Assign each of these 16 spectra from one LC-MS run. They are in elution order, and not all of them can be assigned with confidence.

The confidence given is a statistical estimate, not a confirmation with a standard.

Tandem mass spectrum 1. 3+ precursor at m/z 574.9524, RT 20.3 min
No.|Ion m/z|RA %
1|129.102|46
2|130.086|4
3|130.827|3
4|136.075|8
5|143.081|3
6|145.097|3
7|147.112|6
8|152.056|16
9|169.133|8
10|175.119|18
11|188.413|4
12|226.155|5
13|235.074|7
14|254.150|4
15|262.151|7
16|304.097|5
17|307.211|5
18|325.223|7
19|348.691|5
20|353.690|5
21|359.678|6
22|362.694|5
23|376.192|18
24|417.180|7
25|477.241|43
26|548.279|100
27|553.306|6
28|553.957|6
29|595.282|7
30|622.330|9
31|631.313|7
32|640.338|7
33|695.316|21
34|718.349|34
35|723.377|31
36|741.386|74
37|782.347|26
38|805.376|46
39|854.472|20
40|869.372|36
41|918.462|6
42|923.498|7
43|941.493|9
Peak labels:
147.11  y1+
723.38  y13++
805.38  b7+
918.46  b8+
129.10  y1-H2O+
130.09  y1-NH3+
417.18  b4-NH3+
136.08  immonium Y
Putative IDs:
1. YNGVEIELPPFEMGK: 0.90
Intensity explained: 22%; Source protein: Elongation factor 1-gamma (PANT1444_LOCUS3421, A0A7S0E794); Stretches of unproven order: Y1-N2, G3-E7, P9-G14

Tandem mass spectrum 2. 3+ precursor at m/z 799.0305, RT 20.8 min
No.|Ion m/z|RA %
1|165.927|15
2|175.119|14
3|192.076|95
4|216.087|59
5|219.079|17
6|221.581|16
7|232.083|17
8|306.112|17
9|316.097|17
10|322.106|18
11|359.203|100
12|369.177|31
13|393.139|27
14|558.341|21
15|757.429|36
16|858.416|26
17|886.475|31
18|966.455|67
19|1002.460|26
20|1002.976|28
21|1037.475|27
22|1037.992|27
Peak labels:
175.12  y1+
359.20  y3+
757.43  y8+
886.48  y9+
858.42  y17++
966.46  y19++
322.11  b3+
393.14  b4+
219.08  internal M[+15.9949]A
306.11  internal SM[+15.9949]A
Putative IDs:
1. SSM[+15.9949]AASEAEASQSQQEAGAAKPSR: 0.90
Intensity explained: 48%; Stretches of unproven order: S1-M3, S6-E7, A8-Q15, A17-K21, P22-S23

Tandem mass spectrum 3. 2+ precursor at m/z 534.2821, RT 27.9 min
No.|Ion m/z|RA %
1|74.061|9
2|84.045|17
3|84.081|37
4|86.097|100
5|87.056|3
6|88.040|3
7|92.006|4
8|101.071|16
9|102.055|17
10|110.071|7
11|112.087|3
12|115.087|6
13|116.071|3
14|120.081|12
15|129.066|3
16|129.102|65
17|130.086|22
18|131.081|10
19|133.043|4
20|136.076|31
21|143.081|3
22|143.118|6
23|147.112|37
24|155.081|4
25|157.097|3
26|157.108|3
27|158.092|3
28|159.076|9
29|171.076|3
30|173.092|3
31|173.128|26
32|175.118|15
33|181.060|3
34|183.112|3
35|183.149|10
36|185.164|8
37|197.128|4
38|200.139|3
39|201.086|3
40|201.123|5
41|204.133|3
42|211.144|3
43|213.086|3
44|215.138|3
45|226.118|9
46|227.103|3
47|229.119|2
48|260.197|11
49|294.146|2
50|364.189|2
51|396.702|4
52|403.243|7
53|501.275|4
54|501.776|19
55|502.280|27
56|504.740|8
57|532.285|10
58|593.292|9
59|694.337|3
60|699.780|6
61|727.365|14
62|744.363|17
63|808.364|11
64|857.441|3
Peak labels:
147.11  y1+
260.20  y2+
403.24  b3+
532.29  b4+
808.36  b6+
129.10  y1-H2O+
130.09  y1-NH3+
744.36  b6-CH4SO+
502.28  precursor-CH4SO++
84.05  immonium E-H2O
84.08  immonium K-NH3
86.10  immonium L/I
102.06  immonium E
112.09  immonium R-NH3
120.08  immonium F
Putative IDs:
1. RFVEM[+15.9949]EIK: 0.55

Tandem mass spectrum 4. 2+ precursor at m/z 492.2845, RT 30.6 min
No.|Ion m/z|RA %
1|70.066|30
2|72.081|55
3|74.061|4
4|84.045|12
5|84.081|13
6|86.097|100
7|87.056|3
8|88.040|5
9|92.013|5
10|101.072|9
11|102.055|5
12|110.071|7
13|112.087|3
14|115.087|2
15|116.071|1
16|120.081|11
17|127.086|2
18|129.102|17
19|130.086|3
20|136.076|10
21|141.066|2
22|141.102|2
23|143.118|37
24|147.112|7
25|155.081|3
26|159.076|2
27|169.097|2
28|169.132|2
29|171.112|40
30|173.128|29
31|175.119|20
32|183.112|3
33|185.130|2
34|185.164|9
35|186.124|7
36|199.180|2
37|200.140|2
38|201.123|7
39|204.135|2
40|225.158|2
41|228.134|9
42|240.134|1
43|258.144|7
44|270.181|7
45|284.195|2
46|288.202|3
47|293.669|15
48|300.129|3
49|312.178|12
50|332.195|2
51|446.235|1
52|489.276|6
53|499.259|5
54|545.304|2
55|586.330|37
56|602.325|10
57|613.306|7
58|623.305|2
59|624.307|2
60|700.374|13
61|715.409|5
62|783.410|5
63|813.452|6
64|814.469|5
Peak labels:
175.12  y1+
489.28  y5+
586.33  y6+
293.67  y6++
700.37  y7+
813.45  y8+
171.11  b2+
284.20  b3+
143.12  a2+
127.09  internal PG-CO
155.08  internal PG
200.14  internal IN-CO
228.13  internal IN
240.13  internal SVA-H2O
258.14  internal SVA
70.07  immonium P
72.08  immonium V
86.10  immonium L/I
87.06  immonium N
112.09  immonium R-NH3
Putative IDs:
1. AVINPGSVAR: 0.65

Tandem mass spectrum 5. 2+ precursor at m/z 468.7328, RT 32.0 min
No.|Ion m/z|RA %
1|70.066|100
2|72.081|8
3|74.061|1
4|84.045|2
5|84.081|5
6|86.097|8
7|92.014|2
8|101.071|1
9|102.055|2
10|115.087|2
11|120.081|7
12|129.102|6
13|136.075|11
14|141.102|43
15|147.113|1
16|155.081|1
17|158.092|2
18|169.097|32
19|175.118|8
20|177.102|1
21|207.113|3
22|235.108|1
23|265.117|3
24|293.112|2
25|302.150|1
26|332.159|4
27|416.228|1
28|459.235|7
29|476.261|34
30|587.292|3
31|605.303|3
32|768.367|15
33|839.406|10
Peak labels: none made
Putative IDs: no reliable match

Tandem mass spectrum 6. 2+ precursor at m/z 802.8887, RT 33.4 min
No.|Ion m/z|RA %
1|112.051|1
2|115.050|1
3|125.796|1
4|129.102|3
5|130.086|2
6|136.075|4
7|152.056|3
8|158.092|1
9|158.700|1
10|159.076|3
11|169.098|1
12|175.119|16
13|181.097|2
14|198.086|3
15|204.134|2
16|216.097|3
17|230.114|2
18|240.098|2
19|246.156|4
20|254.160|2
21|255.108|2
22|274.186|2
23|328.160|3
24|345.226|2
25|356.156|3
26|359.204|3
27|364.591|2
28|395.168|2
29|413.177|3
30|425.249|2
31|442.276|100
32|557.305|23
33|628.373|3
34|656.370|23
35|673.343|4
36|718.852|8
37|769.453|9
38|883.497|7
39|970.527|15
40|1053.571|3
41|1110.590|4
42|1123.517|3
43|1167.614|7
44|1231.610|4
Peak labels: none made
Putative IDs: not identified

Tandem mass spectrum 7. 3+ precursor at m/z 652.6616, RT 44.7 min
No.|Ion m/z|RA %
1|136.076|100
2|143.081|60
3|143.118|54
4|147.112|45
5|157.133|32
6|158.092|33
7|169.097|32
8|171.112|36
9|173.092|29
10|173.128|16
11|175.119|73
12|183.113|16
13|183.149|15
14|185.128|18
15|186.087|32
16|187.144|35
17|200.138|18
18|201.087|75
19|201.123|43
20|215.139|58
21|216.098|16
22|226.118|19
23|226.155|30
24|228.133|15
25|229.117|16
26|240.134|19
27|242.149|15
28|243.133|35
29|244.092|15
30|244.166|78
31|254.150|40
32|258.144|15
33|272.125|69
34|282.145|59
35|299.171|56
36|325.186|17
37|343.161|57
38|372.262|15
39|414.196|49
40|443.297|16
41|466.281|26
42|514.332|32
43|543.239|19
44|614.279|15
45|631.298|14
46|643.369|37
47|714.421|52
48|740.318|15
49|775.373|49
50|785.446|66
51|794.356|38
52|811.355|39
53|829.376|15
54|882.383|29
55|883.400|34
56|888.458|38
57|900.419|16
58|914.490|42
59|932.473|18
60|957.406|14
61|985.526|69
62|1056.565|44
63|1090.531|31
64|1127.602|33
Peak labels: none made
Putative IDs: unassigned

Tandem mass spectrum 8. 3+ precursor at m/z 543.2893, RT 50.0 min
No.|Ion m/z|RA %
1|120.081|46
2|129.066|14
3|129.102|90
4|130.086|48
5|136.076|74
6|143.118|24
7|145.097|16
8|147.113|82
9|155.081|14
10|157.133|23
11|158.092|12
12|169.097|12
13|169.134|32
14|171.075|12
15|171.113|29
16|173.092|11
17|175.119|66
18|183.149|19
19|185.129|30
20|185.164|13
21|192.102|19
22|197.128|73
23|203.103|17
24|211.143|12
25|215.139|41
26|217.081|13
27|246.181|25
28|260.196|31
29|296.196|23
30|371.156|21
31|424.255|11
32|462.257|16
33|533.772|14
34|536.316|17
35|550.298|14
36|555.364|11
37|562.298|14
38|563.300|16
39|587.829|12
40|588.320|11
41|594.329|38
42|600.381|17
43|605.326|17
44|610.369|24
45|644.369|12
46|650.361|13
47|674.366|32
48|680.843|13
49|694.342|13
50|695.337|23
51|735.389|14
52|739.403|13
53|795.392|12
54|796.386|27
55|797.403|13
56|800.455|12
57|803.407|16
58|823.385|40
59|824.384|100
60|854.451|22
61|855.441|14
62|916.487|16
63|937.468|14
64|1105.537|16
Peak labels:
147.11  y1+
246.18  y2+
462.26  y4+
735.39  y7+
1105.54  y11+
129.07  b2+
424.26  b5+
129.10  y1-H2O+
130.09  y1-NH3+
Putative IDs:
1. AGVPVVPGTDSSVTDVK: 0.90
Intensity explained: 20%; Source protein: Pyruvate carboxylase (PANT1444_LOCUS3709, A0A7S0HFK9); Stretches of unproven order: A1-G2, V3-V5, P7-D10, S11-V13, T14-D15

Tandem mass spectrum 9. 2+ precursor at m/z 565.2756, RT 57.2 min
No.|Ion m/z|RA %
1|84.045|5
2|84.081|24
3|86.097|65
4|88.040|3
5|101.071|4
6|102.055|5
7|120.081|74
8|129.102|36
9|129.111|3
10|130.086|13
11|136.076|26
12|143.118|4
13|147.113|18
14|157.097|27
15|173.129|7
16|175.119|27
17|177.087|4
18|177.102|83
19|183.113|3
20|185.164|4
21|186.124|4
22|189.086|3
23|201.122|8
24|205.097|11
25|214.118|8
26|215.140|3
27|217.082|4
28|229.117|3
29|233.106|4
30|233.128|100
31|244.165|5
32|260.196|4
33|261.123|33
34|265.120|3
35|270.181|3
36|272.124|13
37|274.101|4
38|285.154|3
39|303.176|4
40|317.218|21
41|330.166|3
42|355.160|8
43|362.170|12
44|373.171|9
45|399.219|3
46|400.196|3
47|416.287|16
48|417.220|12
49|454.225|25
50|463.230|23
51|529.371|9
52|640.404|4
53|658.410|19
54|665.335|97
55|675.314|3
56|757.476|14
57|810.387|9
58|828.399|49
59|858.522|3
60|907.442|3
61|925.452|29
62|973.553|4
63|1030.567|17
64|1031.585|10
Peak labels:
175.12  y1+
303.18  y3+
417.22  y4+
665.34  y6+
828.40  y7+
925.45  y8+
463.23  y8++
205.10  b2+
400.20  y4-NH3+
810.39  y7-H2O+
907.44  y8-H2O+
454.23  y8-H2O++
177.10  a2+
233.13  internal PY-CO
261.12  internal PY
265.12  internal YT
362.17  internal PYT
120.08  immonium F
136.08  immonium Y
Putative IDs:
1. GFPYTFNGAR: 0.99
Intensity explained: 58%; Source protein: Uncharacterized protein (PANT1444_LOCUS13076, A0A7S0EXK0); Stretches of unproven order: G1-F2, T5-F6, G8-A9
Probable co-eluting peptide: VGDTVEIVGLK, 2+, precursor 565.33. Ions: y1+ 147.11, b2+ 157.10, y2+ 260.20, b3+ 272.12, y3+ 317.22, b4+ 373.17, y4+ 416.29, y5+ 529.37, y6+ 658.41, y7+ 757.48, y9+ 973.55

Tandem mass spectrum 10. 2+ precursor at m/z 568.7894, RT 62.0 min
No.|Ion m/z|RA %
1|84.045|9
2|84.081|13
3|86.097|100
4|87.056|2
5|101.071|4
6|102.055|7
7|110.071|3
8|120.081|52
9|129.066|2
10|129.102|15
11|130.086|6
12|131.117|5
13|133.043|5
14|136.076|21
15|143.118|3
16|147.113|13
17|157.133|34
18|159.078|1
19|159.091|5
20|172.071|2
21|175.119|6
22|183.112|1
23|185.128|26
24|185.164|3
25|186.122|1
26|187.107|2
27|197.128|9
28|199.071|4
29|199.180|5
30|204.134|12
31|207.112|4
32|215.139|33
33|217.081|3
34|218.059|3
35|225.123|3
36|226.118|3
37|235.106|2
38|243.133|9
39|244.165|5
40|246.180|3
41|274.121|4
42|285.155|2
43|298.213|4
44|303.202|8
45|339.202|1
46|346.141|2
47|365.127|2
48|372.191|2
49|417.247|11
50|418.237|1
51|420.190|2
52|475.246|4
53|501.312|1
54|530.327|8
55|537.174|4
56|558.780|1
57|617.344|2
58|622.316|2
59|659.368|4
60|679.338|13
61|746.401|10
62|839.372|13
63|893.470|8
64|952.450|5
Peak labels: none made
Putative IDs: not identified

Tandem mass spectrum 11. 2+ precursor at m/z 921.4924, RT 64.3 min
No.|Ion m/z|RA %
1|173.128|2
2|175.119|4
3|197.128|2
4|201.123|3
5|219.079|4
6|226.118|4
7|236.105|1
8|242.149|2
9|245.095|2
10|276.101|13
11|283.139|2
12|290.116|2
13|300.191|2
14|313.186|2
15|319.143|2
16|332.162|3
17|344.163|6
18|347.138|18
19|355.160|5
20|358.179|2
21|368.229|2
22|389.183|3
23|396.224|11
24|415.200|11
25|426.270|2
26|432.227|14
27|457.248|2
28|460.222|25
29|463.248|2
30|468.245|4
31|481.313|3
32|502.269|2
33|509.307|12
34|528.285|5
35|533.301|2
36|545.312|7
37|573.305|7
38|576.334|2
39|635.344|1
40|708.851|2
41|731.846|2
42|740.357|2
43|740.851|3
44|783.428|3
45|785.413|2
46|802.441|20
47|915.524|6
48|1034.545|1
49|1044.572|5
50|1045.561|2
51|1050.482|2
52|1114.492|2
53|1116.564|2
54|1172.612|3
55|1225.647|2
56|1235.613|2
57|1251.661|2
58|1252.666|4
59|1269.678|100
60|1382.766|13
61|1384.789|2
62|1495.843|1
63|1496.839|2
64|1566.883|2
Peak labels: none made
Putative IDs: unassigned

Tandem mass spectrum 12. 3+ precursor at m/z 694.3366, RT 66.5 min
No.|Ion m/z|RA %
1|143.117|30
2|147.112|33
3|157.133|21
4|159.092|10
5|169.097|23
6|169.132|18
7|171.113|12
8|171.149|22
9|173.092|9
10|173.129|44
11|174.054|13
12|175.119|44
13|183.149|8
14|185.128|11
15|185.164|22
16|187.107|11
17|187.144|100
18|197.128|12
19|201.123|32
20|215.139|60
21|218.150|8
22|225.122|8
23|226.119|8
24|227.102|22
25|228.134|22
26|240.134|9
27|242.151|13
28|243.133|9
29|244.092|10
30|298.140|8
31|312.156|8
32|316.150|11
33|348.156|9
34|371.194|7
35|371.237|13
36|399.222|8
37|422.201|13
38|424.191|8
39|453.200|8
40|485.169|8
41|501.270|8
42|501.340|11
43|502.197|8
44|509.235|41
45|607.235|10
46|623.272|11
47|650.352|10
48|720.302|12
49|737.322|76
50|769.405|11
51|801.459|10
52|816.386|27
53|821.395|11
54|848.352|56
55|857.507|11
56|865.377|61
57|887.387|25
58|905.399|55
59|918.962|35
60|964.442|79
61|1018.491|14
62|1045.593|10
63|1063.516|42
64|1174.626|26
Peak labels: none made
Putative IDs: unidentified

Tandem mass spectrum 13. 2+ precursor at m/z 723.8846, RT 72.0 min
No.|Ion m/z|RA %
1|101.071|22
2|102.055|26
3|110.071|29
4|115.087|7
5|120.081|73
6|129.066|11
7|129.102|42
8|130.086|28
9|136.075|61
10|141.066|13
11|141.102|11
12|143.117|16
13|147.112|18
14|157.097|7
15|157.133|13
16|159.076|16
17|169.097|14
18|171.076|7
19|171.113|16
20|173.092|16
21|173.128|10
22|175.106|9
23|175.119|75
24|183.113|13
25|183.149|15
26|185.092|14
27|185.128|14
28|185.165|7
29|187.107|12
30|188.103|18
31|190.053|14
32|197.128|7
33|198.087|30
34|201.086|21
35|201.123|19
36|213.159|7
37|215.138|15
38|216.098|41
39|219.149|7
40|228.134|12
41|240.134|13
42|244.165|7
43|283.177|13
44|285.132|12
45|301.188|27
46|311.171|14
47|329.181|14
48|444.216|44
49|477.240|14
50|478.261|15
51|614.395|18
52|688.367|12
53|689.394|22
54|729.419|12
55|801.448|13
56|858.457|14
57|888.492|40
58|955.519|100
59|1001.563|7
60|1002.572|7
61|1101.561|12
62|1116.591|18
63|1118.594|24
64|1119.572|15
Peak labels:
175.12  y1+
614.40  y6+
729.42  y7+
858.46  y8+
955.52  y9+
478.26  y9++
1118.59  y10+
159.08  b2+
216.10  b3+
329.18  b4+
1101.56  y10-NH3+
141.07  b2-H2O+
198.09  b3-H2O+
311.17  b4-H2O+
188.10  a3+
301.19  a4+
102.06  immonium E
136.08  immonium Y
Putative IDs:
1. GTGLYPEDAILAAR: 0.99
Intensity explained: 41%; Source protein: GST N-terminal domain-containing protein (PANT1444_LOCUS16821, A0A7S0HRT5); Stretches of unproven order: G1-T2, A9-A13

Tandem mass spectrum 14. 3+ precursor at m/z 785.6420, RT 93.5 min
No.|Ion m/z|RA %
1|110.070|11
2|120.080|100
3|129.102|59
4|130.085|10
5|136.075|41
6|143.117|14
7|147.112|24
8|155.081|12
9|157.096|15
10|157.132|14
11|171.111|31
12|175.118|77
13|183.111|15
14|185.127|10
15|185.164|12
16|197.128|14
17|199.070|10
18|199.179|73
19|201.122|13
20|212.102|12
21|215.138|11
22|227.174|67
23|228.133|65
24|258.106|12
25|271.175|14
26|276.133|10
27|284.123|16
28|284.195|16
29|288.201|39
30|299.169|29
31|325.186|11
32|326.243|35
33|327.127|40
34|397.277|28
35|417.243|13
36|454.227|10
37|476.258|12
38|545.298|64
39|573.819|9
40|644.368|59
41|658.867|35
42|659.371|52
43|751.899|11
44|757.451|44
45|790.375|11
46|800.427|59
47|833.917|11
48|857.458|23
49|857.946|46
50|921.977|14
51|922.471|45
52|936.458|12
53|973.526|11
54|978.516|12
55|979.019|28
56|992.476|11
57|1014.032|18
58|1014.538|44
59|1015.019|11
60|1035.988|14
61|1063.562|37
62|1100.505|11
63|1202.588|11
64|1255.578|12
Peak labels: none made
Putative IDs: unknown
A peptide near this m/z would explain some peaks: GAVAFDQEGKDHPVQLFPGGDSELVQELR, 4+, precursor 785.39. Ions: y1+ 175.12, b3+ 228.13, y2+ 288.20, b4+ 299.17, y3+ 417.24, y5+ 644.37, y6+ 757.45, y8+ 973.53, b12+ 1255.58

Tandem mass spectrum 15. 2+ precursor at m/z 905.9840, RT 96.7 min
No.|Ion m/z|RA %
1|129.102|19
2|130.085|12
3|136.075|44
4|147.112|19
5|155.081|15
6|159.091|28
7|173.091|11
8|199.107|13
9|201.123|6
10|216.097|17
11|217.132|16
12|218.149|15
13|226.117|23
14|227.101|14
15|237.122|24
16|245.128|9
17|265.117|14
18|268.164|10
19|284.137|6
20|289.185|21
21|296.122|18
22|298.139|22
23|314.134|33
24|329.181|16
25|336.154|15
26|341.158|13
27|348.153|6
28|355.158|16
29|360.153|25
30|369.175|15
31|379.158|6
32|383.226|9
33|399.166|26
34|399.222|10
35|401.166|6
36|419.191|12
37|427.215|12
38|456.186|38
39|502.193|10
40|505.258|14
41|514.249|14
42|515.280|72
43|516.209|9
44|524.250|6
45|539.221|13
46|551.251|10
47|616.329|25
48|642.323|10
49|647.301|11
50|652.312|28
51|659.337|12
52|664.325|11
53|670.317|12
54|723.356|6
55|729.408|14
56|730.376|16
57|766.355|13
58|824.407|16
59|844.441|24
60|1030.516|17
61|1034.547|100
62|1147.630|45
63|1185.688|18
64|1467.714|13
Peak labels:
147.11  y1+
218.15  y2+
505.26  y5+
723.36  y7+
824.41  y8+
1034.55  y10+
1147.63  y11+
173.09  b2+
336.15  b3+
664.33  b6+
129.10  y1-H2O+
130.09  y1-NH3+
201.12  y2-NH3+
729.41  y14-H2O++
155.08  b2-H2O+
419.19  b4-H2O+
647.30  b6-NH3+
329.18  internal TNI
348.15  internal AFE
379.16  internal YTN
383.23  internal PITA
659.34  internal PITAFE
136.08  immonium Y
Putative IDs:
1. TAYTNILPITAFEASAK: 0.98
Intensity explained: 37%; Stretches of unproven order: T1-A2, T4-I6, P8-I9, A11-F12, E13-S15

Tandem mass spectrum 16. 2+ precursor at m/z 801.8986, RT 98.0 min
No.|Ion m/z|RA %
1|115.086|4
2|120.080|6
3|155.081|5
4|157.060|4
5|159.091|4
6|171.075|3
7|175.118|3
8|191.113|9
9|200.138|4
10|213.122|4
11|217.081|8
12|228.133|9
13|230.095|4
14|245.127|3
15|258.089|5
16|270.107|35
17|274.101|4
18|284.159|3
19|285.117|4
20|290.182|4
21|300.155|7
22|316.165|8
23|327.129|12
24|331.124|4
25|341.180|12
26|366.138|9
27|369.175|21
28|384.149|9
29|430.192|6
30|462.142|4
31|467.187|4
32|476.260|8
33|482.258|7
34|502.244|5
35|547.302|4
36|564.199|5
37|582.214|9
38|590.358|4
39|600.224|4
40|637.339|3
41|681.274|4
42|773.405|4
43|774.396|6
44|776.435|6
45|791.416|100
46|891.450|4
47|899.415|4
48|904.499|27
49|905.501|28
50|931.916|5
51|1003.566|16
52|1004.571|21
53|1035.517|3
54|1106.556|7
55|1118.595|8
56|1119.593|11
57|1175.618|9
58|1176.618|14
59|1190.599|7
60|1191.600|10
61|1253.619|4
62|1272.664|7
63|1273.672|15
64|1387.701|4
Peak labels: none made
Putative IDs: none found

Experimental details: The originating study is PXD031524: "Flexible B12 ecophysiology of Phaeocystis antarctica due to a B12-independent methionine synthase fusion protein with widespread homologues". This sample is of Phaeocystis antarctica origin. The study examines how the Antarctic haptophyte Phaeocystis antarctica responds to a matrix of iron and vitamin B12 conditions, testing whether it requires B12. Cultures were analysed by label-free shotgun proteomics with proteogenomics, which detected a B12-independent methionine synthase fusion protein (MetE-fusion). The enzyme used for digestion was trypsin. Data were collected on Q Exactive.